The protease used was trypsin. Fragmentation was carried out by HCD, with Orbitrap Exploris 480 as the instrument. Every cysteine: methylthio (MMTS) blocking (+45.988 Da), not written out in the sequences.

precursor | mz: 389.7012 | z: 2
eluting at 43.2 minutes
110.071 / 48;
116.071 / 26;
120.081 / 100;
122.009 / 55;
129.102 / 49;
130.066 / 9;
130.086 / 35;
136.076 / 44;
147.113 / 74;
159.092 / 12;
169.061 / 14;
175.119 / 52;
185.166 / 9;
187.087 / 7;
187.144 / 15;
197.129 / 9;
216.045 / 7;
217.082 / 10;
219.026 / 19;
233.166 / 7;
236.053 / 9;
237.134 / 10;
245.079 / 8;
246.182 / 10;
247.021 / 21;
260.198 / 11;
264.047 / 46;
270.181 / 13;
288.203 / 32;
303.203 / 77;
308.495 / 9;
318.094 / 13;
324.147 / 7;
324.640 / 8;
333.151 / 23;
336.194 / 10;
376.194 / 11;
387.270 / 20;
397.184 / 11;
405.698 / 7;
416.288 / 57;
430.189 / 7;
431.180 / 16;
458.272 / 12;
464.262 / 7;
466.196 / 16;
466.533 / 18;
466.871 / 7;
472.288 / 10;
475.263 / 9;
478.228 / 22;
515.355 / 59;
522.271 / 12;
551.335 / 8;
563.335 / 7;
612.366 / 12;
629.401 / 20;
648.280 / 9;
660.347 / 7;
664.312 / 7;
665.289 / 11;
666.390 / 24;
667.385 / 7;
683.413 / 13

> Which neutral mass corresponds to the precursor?
(m/z − 1.00728) × 2 = 777.388 Da.

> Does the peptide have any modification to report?
Modifications to report: none.

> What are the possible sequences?
CNVIGVK
Assignment confidence: almost certain, 99%
Not ruled out: none in contention

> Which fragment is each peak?
mz,ion
303.20,y3
147.11,y1
515.36,y5
416.29,y4
122.01,a1
129.10,y1-H2O
264.05,b2
130.09,y1-NH3
247.02,b2-NH3
629.40,y6
270.18,int VIG
612.37,y6-NH3
246.18,y2
236.05,a2